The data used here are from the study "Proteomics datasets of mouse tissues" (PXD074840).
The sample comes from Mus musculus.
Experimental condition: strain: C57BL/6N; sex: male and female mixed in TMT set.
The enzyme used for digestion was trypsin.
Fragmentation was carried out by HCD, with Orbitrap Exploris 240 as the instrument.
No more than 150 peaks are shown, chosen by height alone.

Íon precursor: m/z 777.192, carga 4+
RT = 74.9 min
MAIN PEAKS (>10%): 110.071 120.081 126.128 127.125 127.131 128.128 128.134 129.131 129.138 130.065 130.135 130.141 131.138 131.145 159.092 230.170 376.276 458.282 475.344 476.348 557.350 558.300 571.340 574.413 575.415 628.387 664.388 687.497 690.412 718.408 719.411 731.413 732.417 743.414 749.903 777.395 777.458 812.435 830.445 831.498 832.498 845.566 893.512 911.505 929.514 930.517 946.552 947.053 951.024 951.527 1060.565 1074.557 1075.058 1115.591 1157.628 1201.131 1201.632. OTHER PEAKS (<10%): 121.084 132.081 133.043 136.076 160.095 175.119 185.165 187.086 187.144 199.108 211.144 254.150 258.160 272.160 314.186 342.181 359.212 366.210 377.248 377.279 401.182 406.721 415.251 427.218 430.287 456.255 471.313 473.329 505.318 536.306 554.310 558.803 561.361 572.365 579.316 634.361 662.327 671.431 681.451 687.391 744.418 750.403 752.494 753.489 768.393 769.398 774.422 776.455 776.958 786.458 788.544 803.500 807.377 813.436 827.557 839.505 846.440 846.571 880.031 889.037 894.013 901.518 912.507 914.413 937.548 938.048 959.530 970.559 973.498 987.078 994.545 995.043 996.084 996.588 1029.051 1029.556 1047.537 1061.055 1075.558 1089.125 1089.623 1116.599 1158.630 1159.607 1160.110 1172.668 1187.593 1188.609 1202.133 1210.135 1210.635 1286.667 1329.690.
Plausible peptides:
* [+229.1629]-EVVADSVWVDVK[+229.1629]DSC[+57.0215]IGTLVVK[+229.1629] - 0.99
Modified residues: a TMT 6/10/11-plex tag on the N-terminus, a TMT 6/10/11-plex tag on K12, carbamidomethylation on C15 and a TMT 6/10/11-plex tag on K22
Molecular formula: C131[13C]12H236N29[15N]3O41S
Matched intensity: 66%
Bond coverage: 21 of 21
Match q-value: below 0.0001
Precursor neutral mass: 3104.739 Da
Peaks accounted for: y1 at 376.28, y2 at 475.34, y3 at 574.41, y4 at 687.50, y5 at 788.54, y6 at 845.57, y11²⁺ at 839.51, y12²⁺ at 889.04, y13²⁺ at 946.55, y14²⁺ at 996.08, y14³⁺ at 664.39, y15²⁺ at 1089.13, b1 at 359.21, b2 at 458.28, b3 at 557.35, b4 at 628.39, b5 at 743.41, b6 at 830.45, b7 at 929.51, b8 at 1115.59, b10 at 1329.69, b12²⁺ at 893.51, b13²⁺ at 951.02, b14²⁺ at 994.55, b15²⁺ at 1074.56, b17²⁺ at 1159.61, b18²⁺ at 1210.14, y6-H2O at 827.56, y7-NH3²⁺ at 471.31, y12-H2O²⁺ at 880.03, y13-H2O²⁺ at 937.55, y14-H2O²⁺ at 987.08, b6-H2O at 812.44, b7-H2O at 911.51, b18-H2O²⁺ at 1201.13, a2 at 430.29, a7 at 901.52, IGT-H2O internal at 254.15, IGT internal at 272.16, WVD internal at 401.18, DVK[+229.1629] internal at 572.37, VDVK[+229.1629] internal at 671.43, DVK[+229.1629]D internal at 687.39, Imm-C(cam) at 133.04, Imm-W at 159.09, cleaved tag at 230.17, reporter ion at 126.13, reporter ion at 127.13, reporter ion at 127.13, reporter ion at 128.13, reporter ion at 128.13, reporter ion at 129.13, reporter ion at 129.14, reporter ion at 130.14, reporter ion at 130.14, reporter ion at 131.14, reporter ion at 131.15, Imm-W+i at 160.10, y1+i at 377.28, y2+i at 476.35, y3+i at 575.42, b5+i at 744.42, b6-H2O+i at 813.44, y6+i at 846.57, b12²⁺+i at 894.01, b7-H2O+i at 912.51, b7+i at 930.52, y13-H2O²⁺+i at 938.05, y13²⁺+i at 947.05, b13²⁺+i at 951.53, b14²⁺+i at 995.04, y14²⁺+i at 996.59, b15²⁺+i at 1075.06, b15²⁺+2i at 1075.56, y15²⁺+i at 1089.62, b8+i at 1116.60, b17²⁺+i at 1160.11, b18-H2O²⁺+i at 1201.63, b18-H2O²⁺+2i at 1202.13, b18²⁺+i at 1210.64